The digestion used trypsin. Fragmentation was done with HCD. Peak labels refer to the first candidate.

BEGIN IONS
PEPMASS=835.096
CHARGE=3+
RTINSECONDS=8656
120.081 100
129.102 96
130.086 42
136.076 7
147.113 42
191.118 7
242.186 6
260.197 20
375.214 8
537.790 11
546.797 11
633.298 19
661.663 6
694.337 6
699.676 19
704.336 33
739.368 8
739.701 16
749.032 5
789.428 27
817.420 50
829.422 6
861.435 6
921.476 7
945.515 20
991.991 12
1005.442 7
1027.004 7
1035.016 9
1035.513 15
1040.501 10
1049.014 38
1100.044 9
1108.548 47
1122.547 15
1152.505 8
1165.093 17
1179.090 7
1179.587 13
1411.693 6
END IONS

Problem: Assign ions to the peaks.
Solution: 120.081 = immonium F; 129.102 = y1-H2O; 130.086 = y1-NH3; 147.113 = y1; 191.118 = a2; 242.186 = y2-H2O; 260.197 = y2; 375.214 = b3; 537.790 = b9-H2O++; 546.797 = b9++; 633.298 = b5; 704.336 = b6; 789.428 = a7; 817.420 = b7; 829.422 = parent-NH3+++; 861.435 = b14++; 945.515 = b8; 991.991 = b16++; 1040.501 = b17-NH3++; 1049.014 = b17++; 1122.547 = b18++; 1179.090 = b19++; 1179.587 = b19++ isotope; 1411.693 = y11

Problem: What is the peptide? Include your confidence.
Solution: AFREEAIKFSEEQRFNNFLK (confidence 99%)

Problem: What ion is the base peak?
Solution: The m/z 120.081 peak is immonium F, meaning the immonium ion of phenylalanine.

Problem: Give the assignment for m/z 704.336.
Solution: m/z 704.336 is labelled b6, which refers to the first 6 residues (AFREEA), charge 1+.

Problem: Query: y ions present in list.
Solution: y1, y2 and y11.